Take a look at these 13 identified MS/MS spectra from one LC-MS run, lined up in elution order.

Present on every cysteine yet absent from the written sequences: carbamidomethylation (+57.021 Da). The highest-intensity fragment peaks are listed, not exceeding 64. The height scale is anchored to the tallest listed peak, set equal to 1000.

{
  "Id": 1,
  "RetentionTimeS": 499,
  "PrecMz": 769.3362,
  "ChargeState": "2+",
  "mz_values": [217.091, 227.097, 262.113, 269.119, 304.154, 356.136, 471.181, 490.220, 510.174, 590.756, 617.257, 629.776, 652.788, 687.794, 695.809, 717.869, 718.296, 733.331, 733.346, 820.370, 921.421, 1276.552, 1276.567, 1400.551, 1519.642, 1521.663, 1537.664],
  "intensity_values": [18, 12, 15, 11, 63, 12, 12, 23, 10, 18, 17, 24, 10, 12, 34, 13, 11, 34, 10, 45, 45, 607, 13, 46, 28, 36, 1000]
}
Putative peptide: FNPEETSKDADER
Estimated probability: 90%
Ion assignments:
1537.664 → parent
820.370 → y7
921.421 → y8
695.809 → y12++
629.776 → y11-H2O++
490.220 → y4
617.257 → b5
1276.567 → y11
471.181 → b4-NH3
718.296 → b6
733.346 → y6

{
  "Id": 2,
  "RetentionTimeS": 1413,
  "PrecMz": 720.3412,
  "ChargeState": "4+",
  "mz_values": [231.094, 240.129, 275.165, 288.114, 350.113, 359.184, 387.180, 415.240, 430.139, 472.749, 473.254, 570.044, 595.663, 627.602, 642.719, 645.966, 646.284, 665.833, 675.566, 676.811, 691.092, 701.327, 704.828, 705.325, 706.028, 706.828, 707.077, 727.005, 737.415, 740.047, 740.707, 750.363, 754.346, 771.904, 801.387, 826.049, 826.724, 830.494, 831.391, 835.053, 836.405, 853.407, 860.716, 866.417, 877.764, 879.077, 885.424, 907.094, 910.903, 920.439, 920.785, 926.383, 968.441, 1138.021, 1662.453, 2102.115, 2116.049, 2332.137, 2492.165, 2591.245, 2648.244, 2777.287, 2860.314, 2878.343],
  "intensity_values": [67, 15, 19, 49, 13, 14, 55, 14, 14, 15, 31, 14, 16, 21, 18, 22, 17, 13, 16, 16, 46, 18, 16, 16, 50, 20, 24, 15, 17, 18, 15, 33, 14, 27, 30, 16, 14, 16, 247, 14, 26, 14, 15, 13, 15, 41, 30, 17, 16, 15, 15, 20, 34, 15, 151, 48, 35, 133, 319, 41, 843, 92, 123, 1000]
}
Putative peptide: TEGVCDTCGDKLVLRDDDKPETVQK
Estimated probability: 90%
Ion assignments:
2878.343 → parent
2648.244 → y23
2492.165 → y21
831.391 → y21+++
2332.137 → y20
2777.287 → y24
231.094 → b2
387.180 → b4
706.028 → y18+++
288.114 → b3
2591.245 → y22
2116.049 → y18
771.904 → y13++
275.165 → y2
472.749 → y8++
1138.021 → b20++
415.240 → y7++
665.833 → y11++

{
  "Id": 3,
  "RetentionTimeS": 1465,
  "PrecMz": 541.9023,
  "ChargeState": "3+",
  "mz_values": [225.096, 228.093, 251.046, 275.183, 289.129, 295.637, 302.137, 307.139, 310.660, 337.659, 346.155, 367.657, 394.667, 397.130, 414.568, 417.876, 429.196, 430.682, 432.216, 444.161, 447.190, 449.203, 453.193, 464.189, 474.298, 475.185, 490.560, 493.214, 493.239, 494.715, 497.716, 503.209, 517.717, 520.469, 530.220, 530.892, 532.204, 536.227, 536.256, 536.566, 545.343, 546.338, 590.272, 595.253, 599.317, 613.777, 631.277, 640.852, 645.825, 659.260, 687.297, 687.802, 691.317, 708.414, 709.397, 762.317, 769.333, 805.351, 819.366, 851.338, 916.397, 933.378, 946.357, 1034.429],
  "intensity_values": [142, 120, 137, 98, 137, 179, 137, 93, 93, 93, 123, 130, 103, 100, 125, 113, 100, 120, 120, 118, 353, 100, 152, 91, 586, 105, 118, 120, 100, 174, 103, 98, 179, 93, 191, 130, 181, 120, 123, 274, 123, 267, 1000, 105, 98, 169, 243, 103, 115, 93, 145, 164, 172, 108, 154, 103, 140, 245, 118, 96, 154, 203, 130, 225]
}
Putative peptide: SYSHGVMGNTPWCK
Estimated probability: 99%
Ion assignments:
590.272 → y4
805.351 → y6
631.277 → b6
1034.429 → b10
933.378 → b9
532.204 → b5
295.637 → y4++
517.717 → b10++
691.317 → y5
687.802 → y12++ isotope
687.297 → y12++
289.129 → y2-H2O
346.155 → y5++
493.214 → y3
536.227 → parent-NH3+++
475.185 → b4
394.667 → y6-NH3++
762.317 → b7
307.139 → y2

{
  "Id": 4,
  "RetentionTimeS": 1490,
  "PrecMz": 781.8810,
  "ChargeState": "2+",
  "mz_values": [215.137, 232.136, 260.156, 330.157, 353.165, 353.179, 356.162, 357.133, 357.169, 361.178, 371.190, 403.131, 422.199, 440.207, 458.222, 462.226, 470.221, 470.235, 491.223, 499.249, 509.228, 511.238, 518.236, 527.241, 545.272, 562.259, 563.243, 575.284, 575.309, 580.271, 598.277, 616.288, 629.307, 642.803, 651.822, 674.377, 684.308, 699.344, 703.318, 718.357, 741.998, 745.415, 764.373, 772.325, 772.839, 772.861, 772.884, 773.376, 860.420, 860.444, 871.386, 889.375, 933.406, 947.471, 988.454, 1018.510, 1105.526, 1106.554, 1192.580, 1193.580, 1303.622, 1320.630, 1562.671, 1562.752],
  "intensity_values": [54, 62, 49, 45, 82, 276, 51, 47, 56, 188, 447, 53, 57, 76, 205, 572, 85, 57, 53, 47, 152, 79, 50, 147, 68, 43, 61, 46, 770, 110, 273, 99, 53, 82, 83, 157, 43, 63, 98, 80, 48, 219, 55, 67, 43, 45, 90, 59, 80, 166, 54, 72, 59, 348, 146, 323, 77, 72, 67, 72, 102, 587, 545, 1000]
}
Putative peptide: ELQSSASDAVITEGR
Estimated probability: 99%
Ion assignments:
1562.752 → parent
575.309 → y5
1320.630 → y13
462.226 → y4
371.190 → b3
947.471 → y9
1018.510 → y10
353.179 → b3-H2O
598.277 → b6-H2O
745.415 → y7
458.222 → b4
361.178 → y3
860.444 → y8
674.377 → y6
527.241 → b5-H2O
988.454 → b10
616.288 → b6
703.318 → b7
772.884 → parent-H2O++
651.822 → y13-H2O++
1105.526 → y11
440.207 → b4-H2O
1193.580 → y12 isotope
889.375 → b9
1192.580 → y12
232.136 → y2
773.376 → parent-NH3++
215.137 → a2

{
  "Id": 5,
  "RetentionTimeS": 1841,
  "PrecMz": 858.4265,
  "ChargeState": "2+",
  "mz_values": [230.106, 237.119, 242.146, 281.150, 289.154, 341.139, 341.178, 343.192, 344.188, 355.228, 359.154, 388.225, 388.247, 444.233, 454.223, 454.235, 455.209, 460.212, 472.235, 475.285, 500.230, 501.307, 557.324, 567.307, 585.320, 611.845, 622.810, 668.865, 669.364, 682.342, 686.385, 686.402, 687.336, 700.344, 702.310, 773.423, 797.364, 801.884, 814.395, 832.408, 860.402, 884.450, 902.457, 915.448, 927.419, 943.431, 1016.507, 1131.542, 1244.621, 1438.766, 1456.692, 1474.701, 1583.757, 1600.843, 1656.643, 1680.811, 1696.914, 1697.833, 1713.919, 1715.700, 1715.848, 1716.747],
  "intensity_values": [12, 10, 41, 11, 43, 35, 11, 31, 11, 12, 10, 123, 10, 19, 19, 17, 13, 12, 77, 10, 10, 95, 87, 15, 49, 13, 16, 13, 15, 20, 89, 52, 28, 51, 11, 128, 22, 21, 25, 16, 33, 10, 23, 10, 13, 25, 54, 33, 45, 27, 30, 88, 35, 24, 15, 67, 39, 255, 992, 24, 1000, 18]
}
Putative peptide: LQTELDNESGQIVNR
Estimated probability: 99%
Ion assignments:
1715.848 → parent
773.423 → y7
388.225 → y3
501.307 → y4
1474.701 → y13
557.324 → a5
472.235 → b4
1016.507 → y9
686.402 → y6
700.344 → b6
585.320 → b5
1244.621 → y11
242.146 → b2
1131.542 → y10
343.192 → b3
1456.692 → y13-H2O
687.336 → y12++
943.431 → b8
814.395 → b7
902.457 → y8
797.364 → b7-NH3
801.884 → y14++
682.342 → b6-H2O
454.235 → b4-H2O
622.810 → y11++
669.364 → y6-NH3
567.307 → b5-H2O
455.209 → b4-NH3
359.154 → int(QTE)
884.450 → y8-H2O

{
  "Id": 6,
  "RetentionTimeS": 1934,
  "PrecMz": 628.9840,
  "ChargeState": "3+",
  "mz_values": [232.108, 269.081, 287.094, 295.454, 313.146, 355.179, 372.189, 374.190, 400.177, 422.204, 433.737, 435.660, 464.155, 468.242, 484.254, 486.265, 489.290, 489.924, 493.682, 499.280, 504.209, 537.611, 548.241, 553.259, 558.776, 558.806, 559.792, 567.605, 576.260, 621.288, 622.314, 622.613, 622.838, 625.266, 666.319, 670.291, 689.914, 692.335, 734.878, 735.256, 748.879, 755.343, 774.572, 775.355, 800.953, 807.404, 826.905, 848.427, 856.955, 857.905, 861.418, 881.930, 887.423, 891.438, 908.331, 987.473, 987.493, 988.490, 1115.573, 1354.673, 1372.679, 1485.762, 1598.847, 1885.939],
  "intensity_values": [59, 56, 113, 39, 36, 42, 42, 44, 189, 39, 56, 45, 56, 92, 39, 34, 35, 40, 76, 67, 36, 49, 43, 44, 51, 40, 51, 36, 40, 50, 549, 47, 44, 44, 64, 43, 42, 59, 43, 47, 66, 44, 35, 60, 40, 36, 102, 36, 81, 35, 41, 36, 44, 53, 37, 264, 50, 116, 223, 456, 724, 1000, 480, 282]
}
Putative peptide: DGNLLEQKPENCQVLK
Estimated probability: 90%
Ion assignments:
1485.762 → y12
1372.679 → y11
622.314 → y10++
1598.847 → y13
1354.673 → y11-H2O
1115.573 → y9
400.177 → b4
287.094 → b3
856.955 → y14++
499.280 → int(LEQK)
987.493 → y8
755.343 → b13-NH3++
734.878 → y12-NH3++
861.418 → b15-NH3++
848.427 → y14-NH3++

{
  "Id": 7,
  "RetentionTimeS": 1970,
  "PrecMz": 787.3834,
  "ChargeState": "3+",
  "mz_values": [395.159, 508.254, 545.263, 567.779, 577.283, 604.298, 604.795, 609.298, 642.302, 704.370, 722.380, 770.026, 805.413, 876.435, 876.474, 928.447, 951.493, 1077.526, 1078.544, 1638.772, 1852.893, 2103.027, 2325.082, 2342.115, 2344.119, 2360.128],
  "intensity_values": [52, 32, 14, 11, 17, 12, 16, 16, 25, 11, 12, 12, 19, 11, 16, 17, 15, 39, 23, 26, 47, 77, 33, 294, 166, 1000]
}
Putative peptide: EQHITITAGSNMSDSDIDKAVK
Estimated probability: 90%
Ion assignments:
2360.128 → parent
2103.027 → y20
1852.893 → y18
1077.526 → y10
508.254 → b4
1638.772 → y16
642.302 → b12++
805.413 → b7-H2O
604.795 → y11++
609.298 → b5
876.474 → b8-H2O
951.493 → b9
722.380 → b6
876.435 → y17++
704.370 → b6-H2O
567.779 → b11-H2O++

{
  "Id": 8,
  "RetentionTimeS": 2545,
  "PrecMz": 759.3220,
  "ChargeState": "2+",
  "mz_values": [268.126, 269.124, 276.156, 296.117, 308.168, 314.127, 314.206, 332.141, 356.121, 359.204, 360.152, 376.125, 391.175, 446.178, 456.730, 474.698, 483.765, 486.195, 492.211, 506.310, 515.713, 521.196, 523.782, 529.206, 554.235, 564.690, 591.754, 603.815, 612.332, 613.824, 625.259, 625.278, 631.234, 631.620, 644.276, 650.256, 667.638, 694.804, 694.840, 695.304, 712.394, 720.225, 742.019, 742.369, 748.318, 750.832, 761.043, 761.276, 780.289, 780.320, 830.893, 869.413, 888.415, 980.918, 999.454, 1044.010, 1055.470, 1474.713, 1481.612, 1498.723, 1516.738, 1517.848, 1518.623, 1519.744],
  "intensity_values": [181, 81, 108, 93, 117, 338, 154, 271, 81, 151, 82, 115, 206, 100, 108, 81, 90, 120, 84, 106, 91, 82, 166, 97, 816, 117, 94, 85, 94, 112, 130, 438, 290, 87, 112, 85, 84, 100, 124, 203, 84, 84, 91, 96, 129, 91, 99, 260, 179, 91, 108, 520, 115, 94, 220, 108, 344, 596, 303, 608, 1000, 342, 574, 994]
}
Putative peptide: ETTMGEMLAYDEK
Estimated probability: 99%
Ion assignments:
554.235 → y4
869.413 → y7
625.278 → y5
1055.470 → y9
314.127 → b3-H2O
631.234 → b6-H2O
332.141 → b3
391.175 → y3
780.289 → b7
644.276 → y11++
276.156 → y2
694.804 → y12++

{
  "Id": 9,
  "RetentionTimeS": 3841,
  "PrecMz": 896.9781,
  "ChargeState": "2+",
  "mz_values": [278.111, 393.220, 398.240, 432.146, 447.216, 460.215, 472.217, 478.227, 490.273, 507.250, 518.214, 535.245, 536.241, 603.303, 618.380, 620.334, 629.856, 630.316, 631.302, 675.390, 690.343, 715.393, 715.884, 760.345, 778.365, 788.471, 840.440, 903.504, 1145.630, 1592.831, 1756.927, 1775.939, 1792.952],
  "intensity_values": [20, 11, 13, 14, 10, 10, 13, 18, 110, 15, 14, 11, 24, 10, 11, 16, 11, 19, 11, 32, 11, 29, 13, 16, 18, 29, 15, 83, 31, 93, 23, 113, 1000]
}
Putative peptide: ISYNGIEIDLGKPFAR
Estimated probability: 99%
Ion assignments:
1792.952 → parent
490.273 → y4
1592.831 → y14
903.504 → y8
675.390 → y6
1145.630 → y10
715.393 → y13++
788.471 → y7
630.316 → b6-H2O
478.227 → b4
760.345 → b7-NH3
507.250 → a5
840.440 → y15++
518.214 → b5-NH3
631.302 → b6-NH3
393.220 → y3
618.380 → y5
535.245 → b5
629.856 → y11++
460.215 → b4-H2O

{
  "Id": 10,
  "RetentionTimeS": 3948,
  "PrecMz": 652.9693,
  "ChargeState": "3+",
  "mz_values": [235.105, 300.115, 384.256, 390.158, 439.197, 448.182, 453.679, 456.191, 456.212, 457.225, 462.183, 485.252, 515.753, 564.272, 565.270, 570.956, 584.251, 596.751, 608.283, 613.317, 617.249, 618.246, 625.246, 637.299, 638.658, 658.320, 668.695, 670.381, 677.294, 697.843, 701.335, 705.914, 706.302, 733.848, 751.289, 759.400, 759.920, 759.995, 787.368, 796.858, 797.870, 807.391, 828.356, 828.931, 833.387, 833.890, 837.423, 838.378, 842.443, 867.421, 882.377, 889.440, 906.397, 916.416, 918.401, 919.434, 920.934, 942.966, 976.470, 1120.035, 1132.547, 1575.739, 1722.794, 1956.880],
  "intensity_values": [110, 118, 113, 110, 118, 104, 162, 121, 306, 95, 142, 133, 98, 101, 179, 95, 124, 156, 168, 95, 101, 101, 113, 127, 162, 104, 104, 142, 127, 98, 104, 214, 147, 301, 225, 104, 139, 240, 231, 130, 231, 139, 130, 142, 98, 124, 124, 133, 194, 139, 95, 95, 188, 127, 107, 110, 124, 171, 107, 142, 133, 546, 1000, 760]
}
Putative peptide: FSGAEATYTIESLMHDGK
Estimated probability: 90%
Ion assignments:
1722.794 → y16
1956.880 → parent
456.212 → y4
787.368 → y7
797.870 → y14++
916.416 → y8
833.890 → y15++ isotope
439.197 → y4-NH3
235.105 → b2
697.843 → y12++
833.387 → y15++

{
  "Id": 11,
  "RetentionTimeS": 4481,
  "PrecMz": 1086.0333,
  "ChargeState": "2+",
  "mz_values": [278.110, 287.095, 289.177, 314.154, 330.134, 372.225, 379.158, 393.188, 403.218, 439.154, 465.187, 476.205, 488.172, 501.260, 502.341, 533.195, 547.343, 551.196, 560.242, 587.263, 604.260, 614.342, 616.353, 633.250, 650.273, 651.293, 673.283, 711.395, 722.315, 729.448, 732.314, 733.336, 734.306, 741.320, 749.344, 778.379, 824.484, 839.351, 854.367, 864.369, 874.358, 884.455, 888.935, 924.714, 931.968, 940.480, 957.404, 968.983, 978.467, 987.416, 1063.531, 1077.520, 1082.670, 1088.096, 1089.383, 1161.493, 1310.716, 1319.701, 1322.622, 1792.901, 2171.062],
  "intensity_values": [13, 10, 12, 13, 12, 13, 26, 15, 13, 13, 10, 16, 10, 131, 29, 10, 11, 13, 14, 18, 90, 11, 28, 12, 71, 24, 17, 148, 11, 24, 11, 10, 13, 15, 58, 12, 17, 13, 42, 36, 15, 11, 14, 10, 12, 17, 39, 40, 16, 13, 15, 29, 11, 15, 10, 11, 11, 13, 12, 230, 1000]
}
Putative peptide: AYGSPQSYMGSEIAIDVLAAK
Estimated probability: 90%
Ion assignments:
2171.062 → parent
1792.901 → y17
854.367 → b8
968.983 → y19++
1077.520 → parent-NH3++
379.158 → b4
729.448 → y7
673.283 → b7-H2O
940.480 → y18++
476.205 → b5
931.968 → y18-NH3++

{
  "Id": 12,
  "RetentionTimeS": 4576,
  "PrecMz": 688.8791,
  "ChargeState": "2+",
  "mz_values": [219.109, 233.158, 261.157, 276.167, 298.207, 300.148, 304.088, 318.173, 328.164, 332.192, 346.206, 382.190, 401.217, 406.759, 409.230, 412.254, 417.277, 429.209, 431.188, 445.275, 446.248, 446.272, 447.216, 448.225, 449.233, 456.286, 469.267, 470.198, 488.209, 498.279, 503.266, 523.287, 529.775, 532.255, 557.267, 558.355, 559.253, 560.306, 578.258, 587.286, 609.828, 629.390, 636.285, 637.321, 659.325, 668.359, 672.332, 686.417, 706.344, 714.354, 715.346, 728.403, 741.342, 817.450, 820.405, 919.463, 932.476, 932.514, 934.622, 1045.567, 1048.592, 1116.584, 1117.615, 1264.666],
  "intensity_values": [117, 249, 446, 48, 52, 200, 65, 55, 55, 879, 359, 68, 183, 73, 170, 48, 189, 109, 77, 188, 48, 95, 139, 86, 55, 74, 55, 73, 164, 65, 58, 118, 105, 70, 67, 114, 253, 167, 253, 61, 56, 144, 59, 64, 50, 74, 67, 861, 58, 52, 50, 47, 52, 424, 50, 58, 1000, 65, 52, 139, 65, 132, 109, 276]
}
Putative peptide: IFALDMGALVAGAK
Estimated probability: 85%
Other candidates: LFALDMGALVAGAK (15%)
Ion assignments under the best match:
932.476 → b9
332.192 → b3
686.417 → y8
261.157 → b2
817.450 → y9
346.206 → y4
233.158 → a2
445.275 → b4
409.230 → y9++
560.306 → b5
629.390 → y7
447.216 → int(FALD)
1045.567 → y11
1116.584 → y12
523.287 → y11++
219.109 → int(FA)
558.355 → y6
431.188 → int(ALDM)

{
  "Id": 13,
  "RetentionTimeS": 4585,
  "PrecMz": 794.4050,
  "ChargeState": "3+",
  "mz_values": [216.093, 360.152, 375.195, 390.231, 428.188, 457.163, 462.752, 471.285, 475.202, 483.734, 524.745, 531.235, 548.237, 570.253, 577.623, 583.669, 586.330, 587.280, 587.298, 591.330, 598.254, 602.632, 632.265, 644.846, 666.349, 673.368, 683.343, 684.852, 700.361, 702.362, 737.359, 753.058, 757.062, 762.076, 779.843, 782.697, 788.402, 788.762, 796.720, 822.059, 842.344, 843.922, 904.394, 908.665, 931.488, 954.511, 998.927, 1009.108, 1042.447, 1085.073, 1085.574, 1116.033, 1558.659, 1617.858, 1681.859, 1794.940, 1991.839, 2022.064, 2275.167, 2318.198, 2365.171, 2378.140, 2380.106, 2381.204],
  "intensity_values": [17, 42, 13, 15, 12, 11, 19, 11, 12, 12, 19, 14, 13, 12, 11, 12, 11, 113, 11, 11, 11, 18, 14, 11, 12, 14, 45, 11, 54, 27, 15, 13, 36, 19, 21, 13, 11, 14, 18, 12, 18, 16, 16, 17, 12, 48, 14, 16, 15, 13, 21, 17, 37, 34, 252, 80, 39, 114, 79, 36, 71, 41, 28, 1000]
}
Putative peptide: DPFNLIPVALGHEGTGEIVAM(+15.99)GK
Estimated probability: 90%
Ion assignments:
2381.204 → parent
1681.859 → y17
2022.064 → y20
587.280 → b5
1794.940 → y18
700.361 → b6
954.511 → y19++
683.343 → b6-NH3
360.152 → b3
1617.858 → y17-CH4SO
702.362 → b13++
1085.574 → y21++ isotope
1085.073 → y21++
570.253 → b5-NH3
788.402 → parent-H2O+++
457.163 → b4-NH3

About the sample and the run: Proteolysis was carried out with trypsin.